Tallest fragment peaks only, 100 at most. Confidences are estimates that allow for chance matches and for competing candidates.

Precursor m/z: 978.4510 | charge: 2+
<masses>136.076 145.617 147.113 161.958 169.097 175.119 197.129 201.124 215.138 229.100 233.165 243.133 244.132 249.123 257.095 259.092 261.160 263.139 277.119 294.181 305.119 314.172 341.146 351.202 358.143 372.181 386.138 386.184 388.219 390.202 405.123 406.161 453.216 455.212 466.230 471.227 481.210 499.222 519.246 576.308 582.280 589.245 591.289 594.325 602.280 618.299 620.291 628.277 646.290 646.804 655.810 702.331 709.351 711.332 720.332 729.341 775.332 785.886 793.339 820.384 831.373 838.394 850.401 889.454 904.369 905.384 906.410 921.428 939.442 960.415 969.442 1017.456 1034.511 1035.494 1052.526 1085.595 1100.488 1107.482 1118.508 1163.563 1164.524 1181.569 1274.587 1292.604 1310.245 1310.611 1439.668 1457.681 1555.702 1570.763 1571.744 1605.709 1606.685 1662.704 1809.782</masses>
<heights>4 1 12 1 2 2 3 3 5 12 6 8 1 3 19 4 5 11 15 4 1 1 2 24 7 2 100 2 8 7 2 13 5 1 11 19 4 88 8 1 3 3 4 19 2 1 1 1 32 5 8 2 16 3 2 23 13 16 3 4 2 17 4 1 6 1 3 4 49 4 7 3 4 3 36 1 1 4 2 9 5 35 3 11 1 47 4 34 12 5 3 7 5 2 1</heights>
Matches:
1) C[Pyro-carbamidomethyl]LELFEELTEDKDGFK [0.75]
Interpreted peaks:
147.11 → y1
197.13 → internal-LT-H2O
215.14 → internal-LT
229.10 → a2
233.17 → internal-LF-CO
243.13 → internal-LE
249.12 → internal-FE-CO
257.10 → b2
259.09 → internal-EE
261.16 → internal-LF
277.12 → internal-FE
294.18 → y2
351.20 → y3
358.14 → a3
386.14 → b3
390.20 → internal-ELF
406.16 → internal-FEE
466.23 → y4
471.23 → a4
481.21 → b4-H2O
499.22 → b4
519.25 → internal-ELFE
576.31 → y5-H2O
582.28 → y10-H2O++
591.29 → y10++
594.33 → y5
618.30 → a5
628.28 → b5-H2O
646.29 → b5
646.80 → y11-H2O++
655.81 → y11++
709.35 → y6
720.33 → y12-H2O++
729.34 → y12++
775.33 → b6
785.89 → y13++
820.38 → y7-H2O
838.39 → y7
850.40 → y14++
904.37 → b7
921.43 → y8-H2O
939.44 → y8
969.44 → precursor-H2O++
1017.46 → b8
1034.51 → y9-H2O
1035.49 → y9-NH3
1052.53 → y9
1100.49 → b9-H2O
1118.51 → b9
1163.56 → y10-H2O
1181.57 → y10
1292.60 → y11-H2O
1310.61 → y11
1439.67 → y12-H2O
1457.68 → y12
1570.76 → y13
1605.71 → b13
1809.78 → b15

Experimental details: The sample under study is from Psylliodes chrysocephalus. Sample details: material: whole body, adult females (pool of 4). The digest was prepared with trypsin. MS/MS on Q Exactive, fragmentation by HCD.